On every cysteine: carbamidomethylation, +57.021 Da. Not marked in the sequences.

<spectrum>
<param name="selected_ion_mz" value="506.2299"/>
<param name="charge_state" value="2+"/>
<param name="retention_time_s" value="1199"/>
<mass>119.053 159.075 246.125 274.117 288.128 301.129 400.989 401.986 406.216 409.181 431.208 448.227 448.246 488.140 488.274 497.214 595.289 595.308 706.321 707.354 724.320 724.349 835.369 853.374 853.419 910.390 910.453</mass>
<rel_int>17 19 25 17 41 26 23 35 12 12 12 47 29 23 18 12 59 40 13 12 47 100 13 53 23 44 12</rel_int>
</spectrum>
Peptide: TGEEFSWR, very high, 99%
Modifications: none
Molecular formula: C45H62N12O15
Precursor error: -0.5 ppm
Explained intensity: 47%
Bond coverage: 5 of 7
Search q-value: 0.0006
Labelled peaks: 724.349 [y5], 853.374 [y6], 448.227 [y3], 910.390 [y7], 595.308 [y4], 159.075 [b2], 274.117 [internal SW], 706.321 [y5-H2O], 835.369 [y6-H2O], 497.214 [parent-H2O++], 431.208 [y3-NH3]

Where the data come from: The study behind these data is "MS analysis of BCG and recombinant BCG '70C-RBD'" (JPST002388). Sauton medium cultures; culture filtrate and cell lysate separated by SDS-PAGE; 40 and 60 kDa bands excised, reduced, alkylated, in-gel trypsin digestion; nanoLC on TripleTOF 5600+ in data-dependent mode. Enzyme: trypsin. The instrument in this experiment was TripleTOF 5600.